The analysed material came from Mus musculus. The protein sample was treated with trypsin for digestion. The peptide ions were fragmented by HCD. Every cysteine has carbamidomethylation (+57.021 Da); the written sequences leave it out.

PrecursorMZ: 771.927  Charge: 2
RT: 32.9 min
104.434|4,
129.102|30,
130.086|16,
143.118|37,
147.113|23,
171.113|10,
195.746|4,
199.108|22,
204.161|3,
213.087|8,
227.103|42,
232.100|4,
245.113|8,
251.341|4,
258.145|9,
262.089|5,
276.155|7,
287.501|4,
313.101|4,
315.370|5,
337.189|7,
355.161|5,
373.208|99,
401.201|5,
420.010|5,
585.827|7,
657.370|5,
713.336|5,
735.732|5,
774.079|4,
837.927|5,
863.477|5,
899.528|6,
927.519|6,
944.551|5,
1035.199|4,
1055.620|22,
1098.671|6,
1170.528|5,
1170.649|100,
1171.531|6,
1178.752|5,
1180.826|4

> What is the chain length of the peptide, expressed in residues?
14 residues in total.

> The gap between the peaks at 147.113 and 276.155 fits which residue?
Between the peaks lies a gap of 129.042, matching glutamate (E), for which the residue mass is 129.043.

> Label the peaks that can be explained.
147.113 = y1, 276.155 = y2, 373.208 = y3, 171.113 = b2, 401.201 = b4, 927.519 = b9, 1055.620 = b10, 1170.649 = b11, 585.827 = b11^2, 129.102 = y1-H2O, 130.086 = y1-NH3, 258.145 = y2-H2O, 143.118 = a2, 899.528 = a9, 199.108 = int PE-CO, 213.087 = int DP, 227.103 = int PE

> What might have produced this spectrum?
AVETIRSGLKDPEK 0.99

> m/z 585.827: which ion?
At m/z 585.827: b11^2, corresponding to the first 11 residues (AVETIRSGLKD), charge 2+.

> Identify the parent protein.
D-beta-hydroxybutyrate dehydrogenase, mitochondrial (Bdh1, Q80XN0), residues 123 to 136.

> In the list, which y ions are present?
y1, y2 and y3.

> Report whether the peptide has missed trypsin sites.
The sequence shows 2: after R6 and K10.